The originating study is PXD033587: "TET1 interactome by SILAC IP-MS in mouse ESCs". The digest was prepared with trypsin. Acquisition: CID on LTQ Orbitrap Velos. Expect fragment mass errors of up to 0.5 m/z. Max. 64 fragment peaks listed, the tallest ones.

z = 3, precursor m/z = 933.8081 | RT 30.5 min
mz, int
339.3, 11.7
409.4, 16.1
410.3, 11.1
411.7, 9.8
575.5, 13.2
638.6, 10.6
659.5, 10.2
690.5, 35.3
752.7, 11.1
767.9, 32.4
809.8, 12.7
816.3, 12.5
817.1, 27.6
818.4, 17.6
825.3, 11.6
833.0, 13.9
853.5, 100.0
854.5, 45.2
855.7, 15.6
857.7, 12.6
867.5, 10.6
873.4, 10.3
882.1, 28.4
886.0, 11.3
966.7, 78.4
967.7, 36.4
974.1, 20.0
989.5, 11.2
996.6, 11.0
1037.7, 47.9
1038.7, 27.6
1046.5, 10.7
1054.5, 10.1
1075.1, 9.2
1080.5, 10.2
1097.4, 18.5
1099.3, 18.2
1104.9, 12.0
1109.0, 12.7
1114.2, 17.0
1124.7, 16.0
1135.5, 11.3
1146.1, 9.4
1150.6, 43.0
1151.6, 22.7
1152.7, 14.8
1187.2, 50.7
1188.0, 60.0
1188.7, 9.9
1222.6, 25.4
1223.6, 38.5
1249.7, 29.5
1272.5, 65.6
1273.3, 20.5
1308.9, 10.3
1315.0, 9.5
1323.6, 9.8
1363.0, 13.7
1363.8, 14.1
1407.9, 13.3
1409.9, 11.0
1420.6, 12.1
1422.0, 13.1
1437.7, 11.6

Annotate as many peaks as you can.
m/z 853.5: y6
m/z 966.7: y7
m/z 1272.5: y22²⁺
m/z 1187.2: y20²⁺
m/z 1037.7: y8
m/z 854.5: y6 isotope
m/z 1150.6: y9
m/z 967.7: y7 isotope
m/z 690.5: y5
m/z 1249.7: y10
m/z 882.1: b16²⁺
m/z 1038.7: y8 isotope
m/z 1222.6: y21²⁺
m/z 1151.6: y9 isotope
m/z 974.1: b18²⁺
m/z 409.4: b4-H2O
m/z 1363.8: y11 isotope
m/z 1363.0: y11
m/z 575.5: y4
m/z 339.3: b3-NH3
m/z 1437.7: b13
m/z 996.6: b9-H2O
m/z 867.5: b8-H2O
m/z 1308.9: b12
m/z 1323.6: b23²⁺

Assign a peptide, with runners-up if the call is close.
QQVAPMDDETGK[Label:13C(6)15N(2)]ELVLALYDYQEK[Label:13C(6)15N(2)]
Certainty: firm

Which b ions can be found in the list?
b12, b13, b16, b18 and b23.